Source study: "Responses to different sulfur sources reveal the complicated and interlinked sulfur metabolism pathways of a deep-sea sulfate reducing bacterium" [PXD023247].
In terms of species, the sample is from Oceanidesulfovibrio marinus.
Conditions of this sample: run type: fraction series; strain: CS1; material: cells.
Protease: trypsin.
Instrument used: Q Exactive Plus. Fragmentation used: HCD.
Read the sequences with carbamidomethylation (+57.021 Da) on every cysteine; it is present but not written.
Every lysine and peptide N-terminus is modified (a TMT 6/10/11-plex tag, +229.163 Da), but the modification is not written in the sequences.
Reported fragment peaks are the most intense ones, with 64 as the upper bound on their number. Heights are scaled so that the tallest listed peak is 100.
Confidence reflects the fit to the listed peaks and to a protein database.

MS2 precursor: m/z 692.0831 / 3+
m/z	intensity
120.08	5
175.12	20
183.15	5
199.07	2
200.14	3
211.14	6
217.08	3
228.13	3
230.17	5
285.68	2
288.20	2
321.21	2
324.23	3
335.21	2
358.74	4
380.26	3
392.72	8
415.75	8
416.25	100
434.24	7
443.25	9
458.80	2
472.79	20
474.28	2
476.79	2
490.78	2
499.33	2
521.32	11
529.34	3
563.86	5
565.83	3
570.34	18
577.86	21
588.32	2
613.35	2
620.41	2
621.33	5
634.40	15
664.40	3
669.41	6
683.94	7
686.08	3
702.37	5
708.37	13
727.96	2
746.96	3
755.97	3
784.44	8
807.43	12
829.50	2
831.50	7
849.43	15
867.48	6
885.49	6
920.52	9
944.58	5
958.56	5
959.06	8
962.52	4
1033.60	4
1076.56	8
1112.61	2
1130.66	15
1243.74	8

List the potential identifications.
KEDIPLLVSGFLER
How sure: confident, 99%

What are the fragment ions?
120.08 (immonium F); 175.12 (y1+); 183.15 (int. IP-CO); 211.14 (int. IP); 230.17 (whole tag); 324.23 (int. IPL); 358.74 (b2++); 416.25 (b3++); 472.79 (b4++); 521.32 (b5++); 565.83 (y10++); 577.86 (b6++); 621.33 (y5+); 634.40 (b7++); 683.94 (b8++); 686.08 (parent-H2O+++); 708.37 (y6+); 746.96 (b10-H2O++); 755.97 (b10++); 807.43 (y7+); 829.50 (b11++); 831.50 (b3+); 920.52 (y8+); 944.58 (b4+); 1033.60 (y9+); 1130.66 (y10+); 1243.74 (y11+)